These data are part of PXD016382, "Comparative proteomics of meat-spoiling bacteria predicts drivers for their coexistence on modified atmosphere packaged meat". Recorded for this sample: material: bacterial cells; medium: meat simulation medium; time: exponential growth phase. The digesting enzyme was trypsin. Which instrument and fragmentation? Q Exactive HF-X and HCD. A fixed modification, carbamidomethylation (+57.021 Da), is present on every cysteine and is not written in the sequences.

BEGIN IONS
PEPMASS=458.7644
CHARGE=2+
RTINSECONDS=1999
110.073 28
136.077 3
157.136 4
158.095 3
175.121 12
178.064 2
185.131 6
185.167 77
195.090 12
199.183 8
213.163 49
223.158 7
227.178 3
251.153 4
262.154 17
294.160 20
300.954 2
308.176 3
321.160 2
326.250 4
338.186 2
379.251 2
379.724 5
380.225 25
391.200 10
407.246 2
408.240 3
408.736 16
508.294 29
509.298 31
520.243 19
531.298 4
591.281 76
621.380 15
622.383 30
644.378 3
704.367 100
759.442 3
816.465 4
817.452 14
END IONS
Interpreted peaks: 175.121: y1 +R, 262.154: y2 +S, 391.200: y3 +E, 520.243: y4 +E, 591.281: y5 +A, 704.367: y6 +I, 817.452: y7 +L, 213.163: b2 +VL, 326.250: b3 +I, 158.095: y1-NH3, 185.167: a2, 157.136: IA-CO internal, 185.131: IA internal, 199.183: LI-CO internal, 227.178: LI internal
Top hit: VLIAEESR
How sure: secure
Modified residues: none | Calculated monoisotopic mass: 915.5025 Da | Precursor error: +12.8 ppm | Explained intensity: 61% | From protein: Acetaldehyde dehydrogenase (Acetylating) (RAK27_04075, A0AAW9K6A1) | Position in protein: 324-331 | Taxon: Carnobacterium maltaromaticum
Looks chimeric with: VGHIGLYR [z=2] - 294.160: b3, 338.186: y2, 407.246: b4, 508.294: y4, 621.380: y5